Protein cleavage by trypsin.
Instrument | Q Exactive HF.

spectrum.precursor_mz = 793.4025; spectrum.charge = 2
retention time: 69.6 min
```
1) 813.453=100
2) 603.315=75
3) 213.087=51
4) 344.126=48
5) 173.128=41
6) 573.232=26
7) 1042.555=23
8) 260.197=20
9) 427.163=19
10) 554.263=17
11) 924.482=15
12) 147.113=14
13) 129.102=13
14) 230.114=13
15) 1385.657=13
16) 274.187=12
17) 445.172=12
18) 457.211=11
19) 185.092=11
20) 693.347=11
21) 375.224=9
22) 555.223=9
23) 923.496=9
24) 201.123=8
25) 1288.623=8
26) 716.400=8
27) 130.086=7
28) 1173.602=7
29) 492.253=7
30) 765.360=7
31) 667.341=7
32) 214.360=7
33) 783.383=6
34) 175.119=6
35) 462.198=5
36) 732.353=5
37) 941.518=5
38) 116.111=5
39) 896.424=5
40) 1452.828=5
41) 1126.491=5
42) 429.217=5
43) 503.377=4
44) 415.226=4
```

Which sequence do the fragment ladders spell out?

The precursor at m/z 793.4025 with charge 2+ has a neutral mass of 1584.790 Da.

y ladder, read from the C-terminal end, beginning with water plus a proton (19.018):
y1 147.113: +128.095 = K
y2 260.197: +113.084 = L/I
y3 375.224: +115.027 = D
y5 603.315: +228.091 = a gap that fits M + P, or N + N (order open)
y6 716.400: +113.085 = L/I
y7 813.453: +97.053 = P
y8 941.518: +128.065 = Q
y9 1042.555: +101.037 = T
y10 1173.602: +131.047 = M
y11 1288.623: +115.021 = D
Step from the final y ion to the whole peptide (MH+): 297.17 = residues not identified by this step

Result: (297.17 Da)DMTQPL(228.091 Da)DLK, incomplete where a mass is shown. Each L may be isoleucine.

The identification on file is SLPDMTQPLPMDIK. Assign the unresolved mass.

297.17 = SLP (calculated 297.169)
228.091 = PM (calculated 228.093)
Peptide mass: 1584.789 Da (calculated).

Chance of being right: 99%
Peak labels: 147.113: y1, 260.197: y2, 375.224: y3, 603.315: y5, 716.400: y6, 813.453: y7, 941.518: y8, 1042.555: y9, 1173.602: y10, 1288.623: y11, 693.347: y12^2, 201.123: b2, 129.102: y1-H2O, 130.086: y1-NH3, 923.496: y8-H2O, 924.482: y8-NH3, 173.128: a2, 185.092: int PD-CO, 213.087: int PD, 230.114: int TQ, 344.126: int PDM, 445.172: int PDMT, 457.211: int LPDM, 554.263: int PLPMD, 573.232: int PDMTQ